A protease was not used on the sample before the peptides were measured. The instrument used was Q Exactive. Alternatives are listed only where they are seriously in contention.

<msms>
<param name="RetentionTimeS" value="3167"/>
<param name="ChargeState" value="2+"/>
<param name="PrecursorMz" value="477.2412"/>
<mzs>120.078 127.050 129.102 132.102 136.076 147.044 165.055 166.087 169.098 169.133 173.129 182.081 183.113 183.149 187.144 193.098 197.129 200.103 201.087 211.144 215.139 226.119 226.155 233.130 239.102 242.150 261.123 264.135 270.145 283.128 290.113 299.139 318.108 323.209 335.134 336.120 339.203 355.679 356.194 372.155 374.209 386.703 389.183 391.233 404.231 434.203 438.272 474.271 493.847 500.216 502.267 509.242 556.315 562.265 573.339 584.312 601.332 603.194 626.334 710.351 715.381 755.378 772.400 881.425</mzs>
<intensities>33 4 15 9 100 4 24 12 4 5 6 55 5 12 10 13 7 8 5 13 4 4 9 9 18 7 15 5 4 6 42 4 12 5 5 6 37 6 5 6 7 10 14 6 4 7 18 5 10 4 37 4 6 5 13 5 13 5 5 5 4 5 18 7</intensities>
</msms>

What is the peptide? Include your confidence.
YPLQVNGY (98%)

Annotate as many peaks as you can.
136.076 → imm Y
182.081 → y1
233.130 → a2
239.102 → y2
261.123 → b2
335.134 → y3-H2O
336.120 → y3-NH3
339.203 → int PLQ
356.194 → b3-H2O
374.209 → b3
434.203 → y4-H2O
438.272 → int PLQV
474.271 → a4
502.267 → b4
573.339 → a5
584.312 → b5-NH3
601.332 → b5
715.381 → b6
755.378 → b7-NH3
772.400 → b7